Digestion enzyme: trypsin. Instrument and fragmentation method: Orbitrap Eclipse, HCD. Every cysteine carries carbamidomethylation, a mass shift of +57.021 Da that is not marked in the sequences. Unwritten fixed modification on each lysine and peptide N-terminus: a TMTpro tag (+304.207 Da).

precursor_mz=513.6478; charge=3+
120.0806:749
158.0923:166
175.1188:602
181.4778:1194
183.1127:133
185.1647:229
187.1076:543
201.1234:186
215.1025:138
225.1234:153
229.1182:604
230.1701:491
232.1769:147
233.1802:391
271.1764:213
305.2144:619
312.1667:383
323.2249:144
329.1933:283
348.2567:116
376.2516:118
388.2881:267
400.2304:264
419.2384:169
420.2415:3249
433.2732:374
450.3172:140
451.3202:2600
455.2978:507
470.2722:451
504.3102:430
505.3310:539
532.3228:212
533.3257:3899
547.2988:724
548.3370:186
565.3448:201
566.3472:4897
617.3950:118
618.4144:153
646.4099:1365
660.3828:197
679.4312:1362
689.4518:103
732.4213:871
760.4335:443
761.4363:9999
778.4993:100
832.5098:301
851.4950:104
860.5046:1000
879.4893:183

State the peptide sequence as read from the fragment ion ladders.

Precursor m/z 513.6478, charge 3+, neutral mass 1537.922 Da.

Starting from water plus a proton (19.018), the y series reads from the C-terminus:
y1 451.3202: +432.3024 = K(+304.21)
y2 566.3472: +115.0270 = D
y3 679.4312: +113.0840 = L/I
y4 778.4993: +99.0681 = V
From the last y ion to the intact peptide (MH+): 760.43 = a gap, left open

For the b series, read from the N-terminus and start from a proton (1.007):
b1 420.2415: +419.2342 = D with the terminal +304.21
b2 533.3257: +113.0842 = L/I
b3 646.4099: +113.0842 = L/I
b4 761.4363: +115.0264 = D
b5 860.5046: +99.0683 = V
Beyond the last b ion, up to the whole peptide (MH+, less water): 660.41 = a gap, left open

matched_peptide = DILDVLDK; calculated_mass = 1537.921 Da. These steps cannot tell L from I.

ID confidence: 99%
Peak identities: 187.1076 (int DV-CO), 201.1234 (int LD-CO), 215.1025 (int DV), 229.1182 (int LD), 305.2144 (cleaved tag), 420.2415 (b1), 451.3202 (y1), 505.3310 (a2), 533.3257 (b2), 548.3370 (y2-H2O), 566.3472 (y2), 618.4144 (a3), 646.4099 (b3), 679.4312 (y3), 761.4363 (b4), 778.4993 (y4), 832.5098 (a5), 860.5046 (b5)